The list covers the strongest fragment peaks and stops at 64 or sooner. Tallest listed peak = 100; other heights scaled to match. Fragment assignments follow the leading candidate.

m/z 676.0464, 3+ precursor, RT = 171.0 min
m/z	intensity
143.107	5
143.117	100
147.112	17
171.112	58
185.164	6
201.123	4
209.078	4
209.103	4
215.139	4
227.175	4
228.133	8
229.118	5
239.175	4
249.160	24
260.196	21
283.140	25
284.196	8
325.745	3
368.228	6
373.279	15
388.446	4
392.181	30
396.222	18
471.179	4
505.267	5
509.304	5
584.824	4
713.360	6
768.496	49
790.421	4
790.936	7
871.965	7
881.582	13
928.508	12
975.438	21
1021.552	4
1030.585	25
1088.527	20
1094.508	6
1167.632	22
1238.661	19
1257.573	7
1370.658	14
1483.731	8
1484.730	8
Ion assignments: 147.112 is y1 +K, 260.196 is y2 +L, 373.279 is y3 +I, 768.496 is y7, 881.582 is y8 +I, 1167.632 is y10 +HC(+45.99), 1238.661 is y11 +A, 871.965 is y15++, 928.508 is y16++ +L, 171.112 is b2 +AV, 284.196 is b3 +L, 143.117 is a2, 201.123 is DL-CO internal, 209.103 is AH internal, 227.175 is LL internal, 228.133 is NI internal, 229.118 is DL internal, 283.140 is PAN internal, 392.181 is LYD internal, 396.222 is IPAN internal, 471.179 is LAHC(+45.99) internal, 505.267 is LYDL internal, 509.304 is PANII internal
Best match: AVLYDLLAHC(+45.99)IPANIILK, probability 99%
Molecular formula: C94H156N22O23S2 | Mass error: +0.9 ppm | Bond coverage: 9 of 17 | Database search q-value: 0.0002 | Protein match: Replication factor C subunit 5 (RFC5, P38251) | Neutral mass: 2025.117 Da

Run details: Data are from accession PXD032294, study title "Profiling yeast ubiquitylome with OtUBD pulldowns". This sample is of Saccharomyces cerevisiae origin. Sample details: material: whole cell lysate, affinity pulldown eluate; medium: YPD; time: mid-exponential phase. The peptides come from proteins digested with trypsin. The instrument used was Q Exactive.